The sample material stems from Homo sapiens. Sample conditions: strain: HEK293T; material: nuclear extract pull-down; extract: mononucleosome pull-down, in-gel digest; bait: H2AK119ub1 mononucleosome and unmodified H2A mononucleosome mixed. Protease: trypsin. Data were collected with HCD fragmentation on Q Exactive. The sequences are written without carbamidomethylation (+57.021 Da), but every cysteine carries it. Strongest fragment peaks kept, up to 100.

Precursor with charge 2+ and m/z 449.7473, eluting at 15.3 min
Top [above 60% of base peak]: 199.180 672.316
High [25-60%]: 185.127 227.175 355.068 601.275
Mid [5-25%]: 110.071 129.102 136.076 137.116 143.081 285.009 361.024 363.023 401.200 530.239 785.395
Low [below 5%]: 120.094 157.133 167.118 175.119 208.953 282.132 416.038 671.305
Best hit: ILAAETDR(+10.01) (prob. 99%)
Formula: C31[13C]6H65N7[15N]4O14; Calculated monoisotopic mass: 897.4795 Da; Bonds covered: 6 of 7; From protein: DNA-directed RNA polymerase I subunit RPA49 (POLR1E, Q9GZS1); Taxon: Homo sapiens; Observed mass: 897.480 Da
Labelled peaks:
y1: 185.13
y3: 401.20
y4: 530.24
y5: 601.28
y6: 672.32
y7: 785.40
b2: 227.18
y1-H2O: 167.12
a2: 199.18
internal-AA: 143.08